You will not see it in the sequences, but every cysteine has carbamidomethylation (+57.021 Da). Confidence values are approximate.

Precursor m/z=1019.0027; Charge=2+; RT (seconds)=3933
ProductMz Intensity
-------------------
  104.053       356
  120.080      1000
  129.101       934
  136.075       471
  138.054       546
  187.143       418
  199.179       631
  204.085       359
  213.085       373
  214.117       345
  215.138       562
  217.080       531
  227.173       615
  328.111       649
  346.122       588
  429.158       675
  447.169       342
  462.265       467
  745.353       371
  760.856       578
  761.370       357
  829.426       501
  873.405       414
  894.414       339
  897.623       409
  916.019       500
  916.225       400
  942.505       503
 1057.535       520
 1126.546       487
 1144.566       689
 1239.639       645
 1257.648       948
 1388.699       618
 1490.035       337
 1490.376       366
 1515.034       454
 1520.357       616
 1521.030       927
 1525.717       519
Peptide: LLESKEELDSLMTDETIA
Reliability: 90%
Modifications: none
Formula: C86H145N19O35S
Monoisotopic mass: 2035.9871 Da
Precursor mass error: +1.8 ppm
Share of listed intensity explained: 38%
Bond coverage: 7 of 17
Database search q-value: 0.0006
Protein's organism: Mus musculus
Fragment ions: 227.173 (b2), 829.426 (b7), 942.505 (b8), 1057.535 (b9), 1144.566 (b10), 1257.648 (b11), 1388.699 (b12), 1126.546 (b10-H2O), 1239.639 (b11-H2O), 199.179 (a2), 328.111 (int(TDE-H2O)), 346.122 (int(TDE)), 447.169 (int(TDET)), 104.053 (imm. M)

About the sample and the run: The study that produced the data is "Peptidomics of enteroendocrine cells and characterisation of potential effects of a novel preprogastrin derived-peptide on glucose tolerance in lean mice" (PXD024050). Species: Mus musculus. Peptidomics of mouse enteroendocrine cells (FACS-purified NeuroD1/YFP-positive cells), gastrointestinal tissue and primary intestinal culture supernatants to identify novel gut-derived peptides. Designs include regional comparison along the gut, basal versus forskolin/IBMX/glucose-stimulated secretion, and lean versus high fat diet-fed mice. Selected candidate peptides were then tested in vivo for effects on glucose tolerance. The spectra come from peptides that were not subjected to protease digestion. The instrument was Q Exactive.